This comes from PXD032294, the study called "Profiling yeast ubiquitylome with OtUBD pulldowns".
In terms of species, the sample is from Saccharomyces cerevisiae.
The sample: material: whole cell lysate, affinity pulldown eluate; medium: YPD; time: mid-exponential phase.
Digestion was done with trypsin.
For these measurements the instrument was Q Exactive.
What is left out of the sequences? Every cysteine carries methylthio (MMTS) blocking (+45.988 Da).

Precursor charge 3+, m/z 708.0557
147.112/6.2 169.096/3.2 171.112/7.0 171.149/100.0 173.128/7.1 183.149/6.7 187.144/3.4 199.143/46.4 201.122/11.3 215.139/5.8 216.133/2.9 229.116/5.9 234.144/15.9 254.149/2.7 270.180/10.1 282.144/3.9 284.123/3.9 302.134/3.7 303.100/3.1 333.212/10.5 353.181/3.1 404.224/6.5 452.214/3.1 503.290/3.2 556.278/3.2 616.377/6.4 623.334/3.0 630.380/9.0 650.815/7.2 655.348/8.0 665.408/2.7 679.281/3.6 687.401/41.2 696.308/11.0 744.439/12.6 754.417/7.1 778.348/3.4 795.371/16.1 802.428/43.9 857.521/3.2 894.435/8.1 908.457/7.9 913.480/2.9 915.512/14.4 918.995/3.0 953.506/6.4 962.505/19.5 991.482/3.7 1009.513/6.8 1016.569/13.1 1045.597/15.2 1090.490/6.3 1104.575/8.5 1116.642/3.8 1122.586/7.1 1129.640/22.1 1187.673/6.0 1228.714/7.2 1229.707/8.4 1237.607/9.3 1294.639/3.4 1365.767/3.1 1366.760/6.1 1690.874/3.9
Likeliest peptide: VVANTSNAHVLTIN(deam)GPSIVSK, probability 0.99
Elemental formula: C92H156N26O31
Explained intensity: 62%
Bonds covered: 12 of 20
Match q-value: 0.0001
Source protein: ATPase family gene 2 protein (AFG2, P32794)
Position in protein: 298-318
Neutral mass: 2121.145 Da
Identified fragments:
y1+ 147.11
y2+ 234.14
y3+ 333.21
y6+ 630.38
y7+ 687.40
y8+ 802.43
y9+ 915.51
y11+ 1129.64
y12+ 1228.71
y13+ 1365.77
y19++ 962.51
b2+ 199.14
b3+ 270.18
b9+ 894.44
y2-H2O+ 216.13
y4-NH3++ 215.14
y19-H2O++ 953.51
a2+ 171.15
int. VA 171.11
int. SI-CO 173.13
int. SI 201.12
int. IN(deam) 229.12